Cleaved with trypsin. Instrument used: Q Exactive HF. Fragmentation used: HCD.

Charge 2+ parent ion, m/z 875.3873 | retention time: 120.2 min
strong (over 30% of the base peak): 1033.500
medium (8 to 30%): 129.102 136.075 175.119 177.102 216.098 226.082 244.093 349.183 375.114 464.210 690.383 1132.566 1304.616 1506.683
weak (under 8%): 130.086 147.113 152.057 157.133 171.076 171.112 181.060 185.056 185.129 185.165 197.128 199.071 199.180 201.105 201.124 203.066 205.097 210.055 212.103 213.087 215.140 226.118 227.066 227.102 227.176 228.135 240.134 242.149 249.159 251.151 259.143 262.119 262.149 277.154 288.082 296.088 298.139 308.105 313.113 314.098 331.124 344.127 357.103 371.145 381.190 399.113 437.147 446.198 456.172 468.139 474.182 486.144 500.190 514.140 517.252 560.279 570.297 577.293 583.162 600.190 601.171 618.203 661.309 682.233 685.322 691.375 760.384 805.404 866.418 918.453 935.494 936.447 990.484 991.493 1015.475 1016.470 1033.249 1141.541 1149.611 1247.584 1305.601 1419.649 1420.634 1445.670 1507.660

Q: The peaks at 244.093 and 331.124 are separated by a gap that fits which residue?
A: The gap comes to 87.031. The residue that fits is serine (S), residue mass 87.032.

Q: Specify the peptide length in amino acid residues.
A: Peptide length = 16 residues.

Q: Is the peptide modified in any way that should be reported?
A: None to report.

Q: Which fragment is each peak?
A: {"y1 +R": 175.119, "y2 +S": 262.149, "y3 +S": 349.183, "y4 +D": 464.210, "y5 +L": 577.293, "y6 +L": 690.383, "y7 +D": 805.404, "y8 +M": 936.447, "y9 +P": 1033.500, "y9 2+": 517.252, "y10 +V": 1132.566, "y11 +D": 1247.584, "y12 +G": 1304.616, "y13 +D": 1419.649, "y14 +S": 1506.683, "b2 +NE": 244.093, "b3 +S": 331.124, "b6 +DGD": 618.203, "y4-H2O": 446.198, "y9-H2O": 1015.475, "y9-NH3": 1016.470, "b2-H2O": 226.082, "b2-NH3": 227.066, "b3-H2O": 313.113, "b3-NH3": 314.098, "b5-NH3": 486.144, "b6-H2O": 600.190, "b6-NH3": 601.171, "a2": 216.098, "int. SD-H2O": 185.056, "int. VP": 197.128, "int. LL-CO": 199.180, "int. SD": 203.066, "int. LL": 227.176, "int. DGD": 288.082, "int. PMD": 344.127, "int. SDGD": 375.114, "int. PMDLL": 570.297, "int. PMDLLD": 685.322}

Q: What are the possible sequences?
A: NESDGDVPMDLLDSSR, confident

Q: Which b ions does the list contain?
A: b2, b3 and b6.

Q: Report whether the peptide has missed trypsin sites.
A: Zero missed sites.